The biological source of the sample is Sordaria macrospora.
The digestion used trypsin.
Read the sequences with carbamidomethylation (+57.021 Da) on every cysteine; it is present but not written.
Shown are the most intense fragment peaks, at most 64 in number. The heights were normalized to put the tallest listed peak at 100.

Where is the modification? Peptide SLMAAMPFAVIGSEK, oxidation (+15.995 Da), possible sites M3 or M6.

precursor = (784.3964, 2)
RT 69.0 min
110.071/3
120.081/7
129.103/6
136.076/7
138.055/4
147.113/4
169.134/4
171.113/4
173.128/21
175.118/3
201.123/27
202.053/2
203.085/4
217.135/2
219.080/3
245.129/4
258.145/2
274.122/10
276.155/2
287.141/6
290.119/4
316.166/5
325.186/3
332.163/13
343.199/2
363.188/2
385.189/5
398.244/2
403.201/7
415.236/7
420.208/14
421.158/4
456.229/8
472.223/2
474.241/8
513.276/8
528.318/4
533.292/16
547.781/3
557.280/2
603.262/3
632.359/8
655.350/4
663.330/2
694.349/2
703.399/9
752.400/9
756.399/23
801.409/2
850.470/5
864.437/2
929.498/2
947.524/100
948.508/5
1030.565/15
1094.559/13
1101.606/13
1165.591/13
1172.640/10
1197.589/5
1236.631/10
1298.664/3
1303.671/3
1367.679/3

Looking at b3 at 332.163, y10 at 1094.559 and y11 at 1165.591, the match is with M6, not with M3. SLMAAM(+15.99)PFAVIGSEK, modified at M6.

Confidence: 0.99
Peak labels:
  120.081 imm F
  129.103 y1-H2O
  147.113 y1
  171.113 internal AV
  173.128 a2
  201.123 b2
  203.085 internal MA
  217.135 internal PF-CO
  219.080 internal AM(+15.99)
  245.129 internal PF
  258.145 y2-H2O
  274.122 internal MAA
  276.155 y2
  290.119 internal AAM(+15.99)
  316.166 internal LMA
  332.163 b3
  343.199 y7-H2O++
  363.188 y3
  385.189 b4-H2O
  403.201 b4
  415.236 internal PFAV
  420.208 y4
  421.158 internal MAAM(+15.99)
  456.229 b5-H2O
  474.241 b5
  528.318 internal PFAVI
  533.292 y5
  547.781 y10++
  603.262 b6-H2O
  632.359 y6
  703.399 y7
  752.400 prec-CH4SO++
  850.470 y8
  947.524 y9
  1094.559 y10
  1165.591 y11
  1236.631 y12
  1303.671 y13-CH4SO
  1367.679 y13